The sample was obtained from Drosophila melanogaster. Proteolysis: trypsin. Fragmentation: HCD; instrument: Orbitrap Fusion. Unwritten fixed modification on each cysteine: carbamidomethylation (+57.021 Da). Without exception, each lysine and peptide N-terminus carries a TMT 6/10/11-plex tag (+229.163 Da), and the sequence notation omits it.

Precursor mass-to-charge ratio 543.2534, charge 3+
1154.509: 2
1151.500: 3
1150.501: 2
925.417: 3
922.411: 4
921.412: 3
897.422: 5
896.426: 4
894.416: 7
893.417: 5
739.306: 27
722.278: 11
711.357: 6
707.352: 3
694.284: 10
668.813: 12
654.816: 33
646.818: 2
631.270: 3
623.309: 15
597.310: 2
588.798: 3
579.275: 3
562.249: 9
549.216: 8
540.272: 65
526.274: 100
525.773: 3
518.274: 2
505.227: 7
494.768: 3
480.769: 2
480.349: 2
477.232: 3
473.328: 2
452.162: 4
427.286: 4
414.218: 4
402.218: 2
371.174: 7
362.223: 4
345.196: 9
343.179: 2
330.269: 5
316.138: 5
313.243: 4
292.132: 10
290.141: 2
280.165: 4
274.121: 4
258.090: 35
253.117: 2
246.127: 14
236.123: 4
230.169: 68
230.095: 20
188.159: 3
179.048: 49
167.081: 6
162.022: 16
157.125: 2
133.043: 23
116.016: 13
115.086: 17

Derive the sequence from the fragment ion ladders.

Precursor m/z = 543.2534, charge = 3+, neutral mass = 1626.738 Da.

y ladder as read from the C-terminus, with water plus a proton (19.018) as the base:
y1 179.048: +160.030 = C(+57.02)
y2 292.132: +113.084 = L/I
y3 452.162: +160.030 = C(+57.02)
y4 549.216: +97.054 = P
Gap between the last y ion and the whole peptide (MH+): 1078.53 = an unresolved gap

b ions in order from the N-terminus, measured from a proton (1.007):
b1 345.196: +344.189 = D with the terminal +229.16
b2 505.227: +160.031 = C(+57.02)
b3 562.249: +57.022 = G
b4 722.278: +160.029 = C(+57.02)

Between the cleavages of b 722.278 and y 549.216, by the precursor mass: 357.26 = K(+229.16)

With a calculated mass of 1626.739 Da, DCGCKPCIC is the matched peptide. Telling L from I takes more than these masses.

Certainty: 99%
Marked peaks: C(cam) immonium = 133.04, y(1) = 179.05, cleaved tag = 230.17, y(2)-H2O = 274.12, y(2) = 292.13, b(1) = 345.20, internal PCI = 371.17, y(3) = 452.16, a(2) = 477.23, b(2) = 505.23, b(5)^2 = 540.27, y(4) = 549.22, b(3) = 562.25, b(6)^2 = 588.80, b(7)^2 = 668.81, a(4) = 694.28, b(4) = 722.28